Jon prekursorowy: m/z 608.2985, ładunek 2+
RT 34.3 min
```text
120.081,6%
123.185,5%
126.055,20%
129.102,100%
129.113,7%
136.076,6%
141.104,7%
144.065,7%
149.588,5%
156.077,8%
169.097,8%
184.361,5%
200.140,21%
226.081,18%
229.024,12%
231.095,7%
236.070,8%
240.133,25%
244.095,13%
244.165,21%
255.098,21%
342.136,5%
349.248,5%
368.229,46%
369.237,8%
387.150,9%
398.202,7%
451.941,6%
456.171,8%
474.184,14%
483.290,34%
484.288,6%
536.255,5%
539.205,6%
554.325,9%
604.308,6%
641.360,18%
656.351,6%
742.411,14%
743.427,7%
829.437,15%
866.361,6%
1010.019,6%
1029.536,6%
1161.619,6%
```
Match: [+42.0106]-TENSTSAPAAKP - firm
Modifications: acetylation on the N-terminus
Chemical formula: C50H82N14O21
Calculated mass: 1214.5779 Da
Mass error: +3.7 ppm
Share of listed intensity explained: 41%
Backbone bonds with an ion: 7 of 11
Protein match: Histone H1.0 (H1-0, P07305)
Residues: 2-13
Observed mass: 1214.582 Da
Interpreted peaks:
  368.229 y4-H2O
  483.290 y5
  240.133 APA internal
  244.165 y2
  255.098 b2-H2O
  641.360 y7
  829.437 y9
  742.411 y8
  474.184 b4
  387.150 b3
  554.325 y6
  456.171 b4-H2O
  144.065 b1

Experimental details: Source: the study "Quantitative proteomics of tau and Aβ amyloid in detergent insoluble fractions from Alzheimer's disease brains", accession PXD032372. The sample was taken from Homo sapiens. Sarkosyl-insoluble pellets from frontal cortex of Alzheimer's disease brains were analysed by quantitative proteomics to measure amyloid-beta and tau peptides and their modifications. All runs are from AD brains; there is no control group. Sample conditions: material: frontal cortex; clinical group: Alzheimer's disease. Enzyme used for proteolysis: Lys-N. Which instrument and fragmentation? Orbitrap Eclipse and HCD.